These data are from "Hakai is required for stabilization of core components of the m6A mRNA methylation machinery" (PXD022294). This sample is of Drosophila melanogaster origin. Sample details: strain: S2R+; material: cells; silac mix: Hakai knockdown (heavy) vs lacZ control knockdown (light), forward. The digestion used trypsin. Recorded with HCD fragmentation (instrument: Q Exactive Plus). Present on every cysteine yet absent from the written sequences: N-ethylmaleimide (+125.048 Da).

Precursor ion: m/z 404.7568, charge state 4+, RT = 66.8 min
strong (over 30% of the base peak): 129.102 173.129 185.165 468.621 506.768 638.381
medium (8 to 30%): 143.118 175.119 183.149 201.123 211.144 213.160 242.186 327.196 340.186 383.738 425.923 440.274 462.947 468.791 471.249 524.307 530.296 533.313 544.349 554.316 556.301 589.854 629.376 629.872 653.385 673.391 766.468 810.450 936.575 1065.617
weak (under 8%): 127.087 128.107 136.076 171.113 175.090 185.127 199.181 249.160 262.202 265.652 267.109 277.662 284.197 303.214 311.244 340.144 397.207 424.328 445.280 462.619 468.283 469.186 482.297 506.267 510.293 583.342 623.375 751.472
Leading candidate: VIKPLEGLLVNHKR (confidence 0.99)
Modified residues: none
Chemical formula: C74H130N22O18
Monoisotopic mass: 1614.9933 Da
Precursor error: +2.9 ppm
Intensity explained: 53%
Cleavages seen: 11 of 13
Stretches of unproven order: V1-I2, G7-L8
Peak assignments:
143.12 → internal GL-CO
171.11 → internal GL
175.12 → y1
185.17 → a2
211.14 → b4-NH3^2
213.16 → b2
242.19 → internal IK
277.66 → y4^2
284.20 → internal GLL
303.21 → y2
327.20 → y5^2
340.19 → internal PLE
383.74 → y6^2
397.21 → internal PLEG
425.92 → y11^3
440.27 → y3
468.28 → internal KPLE
468.62 → y12^3
468.79 → y8^2
510.29 → internal PLEGL
524.31 → y9-H2O^2
533.31 → y9^2
554.32 → y4
589.85 → y10^2
623.38 → internal PLEGLL
629.38 → y11-H2O^2
629.87 → y11-NH3^2
638.38 → y11^2
653.39 → y5
766.47 → y6
936.58 → y8
1065.62 → y9